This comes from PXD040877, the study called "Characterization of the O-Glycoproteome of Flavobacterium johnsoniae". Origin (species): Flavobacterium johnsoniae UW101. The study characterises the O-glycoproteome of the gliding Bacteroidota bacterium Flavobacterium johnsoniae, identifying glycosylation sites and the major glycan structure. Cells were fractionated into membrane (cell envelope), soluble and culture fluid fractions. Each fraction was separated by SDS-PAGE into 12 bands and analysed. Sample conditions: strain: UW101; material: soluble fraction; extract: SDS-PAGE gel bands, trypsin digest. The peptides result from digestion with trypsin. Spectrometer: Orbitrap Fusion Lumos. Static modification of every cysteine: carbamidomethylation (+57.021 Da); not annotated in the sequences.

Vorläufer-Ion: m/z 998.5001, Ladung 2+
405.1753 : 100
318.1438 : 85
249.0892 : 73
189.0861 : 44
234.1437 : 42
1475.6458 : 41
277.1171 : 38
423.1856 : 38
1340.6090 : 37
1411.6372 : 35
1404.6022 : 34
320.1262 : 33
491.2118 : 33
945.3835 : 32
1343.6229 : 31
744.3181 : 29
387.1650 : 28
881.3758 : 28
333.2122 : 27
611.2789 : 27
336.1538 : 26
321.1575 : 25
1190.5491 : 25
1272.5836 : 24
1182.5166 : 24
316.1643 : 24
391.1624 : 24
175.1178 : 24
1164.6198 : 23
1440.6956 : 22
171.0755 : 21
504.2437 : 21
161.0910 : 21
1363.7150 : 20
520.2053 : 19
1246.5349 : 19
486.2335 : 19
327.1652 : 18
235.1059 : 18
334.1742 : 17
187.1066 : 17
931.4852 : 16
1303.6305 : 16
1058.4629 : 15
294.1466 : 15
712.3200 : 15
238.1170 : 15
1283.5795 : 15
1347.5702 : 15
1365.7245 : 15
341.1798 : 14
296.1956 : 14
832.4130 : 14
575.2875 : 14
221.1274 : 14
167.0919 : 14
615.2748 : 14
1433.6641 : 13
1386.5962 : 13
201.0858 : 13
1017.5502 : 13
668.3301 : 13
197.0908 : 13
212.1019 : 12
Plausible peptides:
1) M[Oxidation]TAAEIAQFKEDVNVVSK (prob. 0.99)
PTMs: oxidation on M1
Elemental formula: C86H142N22O30S
Cleavages seen: 9 of 17
Species: Flavobacterium johnsoniae
Ions assigned:
| m/z | ion |
|---|---|
| 234.1437 | y2+ |
| 249.0892 | b2+ |
| 320.1262 | b3+ |
| 327.1652 | b4-CH4SO+ |
| 333.2122 | y3+ |
| 391.1624 | b4+ |
| 520.2053 | b5+ |
| 615.2748 | b6-H2O+ |
| 1017.5502 | y9+ |
| 1164.6198 | y10+ |
| 1363.7150 | y12+ |
| 1433.6641 | b13-NH3+ |